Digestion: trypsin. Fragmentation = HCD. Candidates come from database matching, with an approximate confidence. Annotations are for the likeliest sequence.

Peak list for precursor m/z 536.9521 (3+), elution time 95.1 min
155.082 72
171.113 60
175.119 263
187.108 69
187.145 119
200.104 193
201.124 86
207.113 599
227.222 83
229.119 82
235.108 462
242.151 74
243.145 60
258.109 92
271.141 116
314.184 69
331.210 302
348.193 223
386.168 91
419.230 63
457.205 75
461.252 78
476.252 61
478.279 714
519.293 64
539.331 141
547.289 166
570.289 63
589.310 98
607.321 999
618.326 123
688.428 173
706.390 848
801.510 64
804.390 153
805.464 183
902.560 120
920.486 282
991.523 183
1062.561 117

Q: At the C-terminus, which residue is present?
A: Arginine [R].

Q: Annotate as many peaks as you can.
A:
| m/z | ion |
|---|---|
| 175.119 | y1 +R |
| 331.210 | y3 +GV |
| 478.279 | y4 +F |
| 607.321 | y5 +E |
| 706.390 | y6 +V |
| 805.464 | y7 +V |
| 920.486 | y8 +D |
| 991.523 | y9 +A |
| 1062.561 | y10 +A |
| 235.108 | b2 +AY |
| 348.193 | b3 +L |
| 419.230 | b4 +A |
| 476.252 | b5 +G |
| 547.289 | b6 +A |
| 618.326 | b7 +A |
| 804.390 | b9 +AD |
| 314.184 | y3-17 |
| 461.252 | y4-17 |
| 589.310 | y5-18 |
| 207.113 | a2 |
| 519.293 | a6 |
| 200.104 | int. AGA |
| 201.124 | int. VE-28 |
| 229.119 | int. VE |
| 242.151 | int. LAG |
| 258.109 | int. AAD |
| 271.141 | int. AGAA |

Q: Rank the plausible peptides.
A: AYLAGAAADVVEFGVR, very strong, 99%